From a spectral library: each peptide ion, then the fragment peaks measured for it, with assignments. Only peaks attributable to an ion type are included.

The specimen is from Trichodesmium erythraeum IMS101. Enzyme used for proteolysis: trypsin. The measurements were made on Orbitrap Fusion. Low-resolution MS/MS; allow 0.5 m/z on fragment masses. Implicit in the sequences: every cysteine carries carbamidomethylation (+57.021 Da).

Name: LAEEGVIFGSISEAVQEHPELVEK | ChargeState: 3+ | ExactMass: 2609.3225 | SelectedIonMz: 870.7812
Peak m/z                  Relative intensity (%)    annotation
-----------------------------------------------------------------------------
157.1                     28                        a2
185.0                     37                        b2
258.1                     24                        y2-H2O
276.1                     19                        y2
286.1                     25                        a3
314.1                     29                        b3
375.2                     16                        y3
488.2                     15                        y4
500.1                     24                        b5
571.2                     21                        a6
599.3                     24                        b6
714.3                     100                       y6
833.3                     25                        y7-H2O or y23+++
851.4                     35                        y7
852.4                     19                        y7 isotope
876.8                     18                        y16++
980.3                     21                        y8
1108.4                    36                        y9
1109.4                    28                        y9 isotope
1207.5                    27                        y10
1278.6                    25                        y11
1494.6                    29                        y13
Chance of being right: 99%